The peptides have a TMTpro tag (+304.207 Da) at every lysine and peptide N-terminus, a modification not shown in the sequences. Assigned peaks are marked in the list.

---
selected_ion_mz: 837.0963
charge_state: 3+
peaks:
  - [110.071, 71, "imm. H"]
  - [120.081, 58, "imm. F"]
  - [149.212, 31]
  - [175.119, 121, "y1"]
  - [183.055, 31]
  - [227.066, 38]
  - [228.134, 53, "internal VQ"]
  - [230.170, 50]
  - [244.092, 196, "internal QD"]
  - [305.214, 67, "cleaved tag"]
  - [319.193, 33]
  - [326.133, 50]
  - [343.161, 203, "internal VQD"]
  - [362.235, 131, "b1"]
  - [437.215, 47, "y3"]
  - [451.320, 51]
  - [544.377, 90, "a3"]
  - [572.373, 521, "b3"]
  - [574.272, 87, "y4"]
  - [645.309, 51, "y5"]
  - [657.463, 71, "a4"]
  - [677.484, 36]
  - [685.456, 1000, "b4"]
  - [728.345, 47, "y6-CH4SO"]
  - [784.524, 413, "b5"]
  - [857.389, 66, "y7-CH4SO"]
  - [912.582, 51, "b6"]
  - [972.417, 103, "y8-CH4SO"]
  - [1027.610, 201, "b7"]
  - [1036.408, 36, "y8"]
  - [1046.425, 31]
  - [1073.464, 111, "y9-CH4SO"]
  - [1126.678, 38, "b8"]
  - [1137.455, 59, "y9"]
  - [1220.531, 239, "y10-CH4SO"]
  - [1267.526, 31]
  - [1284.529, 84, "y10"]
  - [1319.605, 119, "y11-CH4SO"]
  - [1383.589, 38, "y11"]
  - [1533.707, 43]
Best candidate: GPLLVQDVVFTDEM[+15.9949]AHFDR
Match confidence: near certain
Molecular formula: C106[13C]7H174N26[15N]2O34S | Calculated mass: 2508.2644 Da | Intensity explained: 91% | Backbone bonds with an ion: 14 of 18 | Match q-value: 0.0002 | Observed mass: 2508.267 Da

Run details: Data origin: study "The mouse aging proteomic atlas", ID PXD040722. This sample is of Mus musculus origin. Sample conditions: strain: C57BL/6J; genotype: wild type; mixed in run: ages 6, 15, 24 and 30 months. Cleavage enzyme: trypsin. MS/MS acquired on Orbitrap Fusion Lumos.